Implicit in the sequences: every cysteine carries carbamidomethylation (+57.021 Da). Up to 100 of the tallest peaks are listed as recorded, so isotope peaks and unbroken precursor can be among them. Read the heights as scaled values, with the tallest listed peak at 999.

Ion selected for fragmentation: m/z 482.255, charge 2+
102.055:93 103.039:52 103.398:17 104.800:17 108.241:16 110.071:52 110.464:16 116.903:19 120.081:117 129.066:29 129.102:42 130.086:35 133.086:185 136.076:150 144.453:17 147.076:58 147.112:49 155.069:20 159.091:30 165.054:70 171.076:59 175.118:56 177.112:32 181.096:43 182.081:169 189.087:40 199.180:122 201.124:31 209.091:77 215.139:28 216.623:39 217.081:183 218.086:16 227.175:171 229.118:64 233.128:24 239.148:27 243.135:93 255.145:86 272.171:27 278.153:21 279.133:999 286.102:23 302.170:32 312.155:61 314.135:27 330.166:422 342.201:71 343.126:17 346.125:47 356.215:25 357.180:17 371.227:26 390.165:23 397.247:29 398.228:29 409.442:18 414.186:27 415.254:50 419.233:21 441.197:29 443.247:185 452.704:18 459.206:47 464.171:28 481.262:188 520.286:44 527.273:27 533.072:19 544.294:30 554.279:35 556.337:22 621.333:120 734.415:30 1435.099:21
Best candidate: TDLLLEPY 99%
Chemical formula: C45H70N8O15 | Monoisotopic mass: 962.4961 Da | Bonds covered: 6 of 7 | Source protein: Myosin-9 (Myh9, Q62812) | Position in protein: 290-297 | Protein's organism: Rattus norvegicus | Neutral mass: 962.495 Da | Peptide ends: one end was not made by the enzyme | Order not fixed by the main ion series: T1-D2
Peak assignments: 279.133 = y2+, 330.166 = b3+, 443.247 = b4+, 217.081 = b2+, 227.175 = int LL, 182.081 = y1+, 136.076 = immonium Y, 199.180 = int LL-CO, 243.135 = int LE, 102.055 = immonium E, 342.201 = int DLL, 229.118 = int DL, 312.155 = b3-H2O+, 415.254 = a4+, 189.087 = a2+, 302.170 = a3+, 201.124 = int DL-CO, 215.139 = int LE-CO, 356.215 = int LLE, 390.165 = y3-H2O+, 556.337 = b5+, 218.086 = b2+ isotope

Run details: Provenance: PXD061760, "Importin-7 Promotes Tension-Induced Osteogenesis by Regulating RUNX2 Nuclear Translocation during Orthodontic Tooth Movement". The sample originates from Rattus norvegicus. Sample conditions: material: bone marrow mesenchymal stem cells (lysate); pull-down: anti-IPO7 antibody; extract: immunoprecipitate. The sample was digested using trypsin. Note that the instrument was Q Exactive. The software merged each recognised isotope cluster into one peak at charge 1.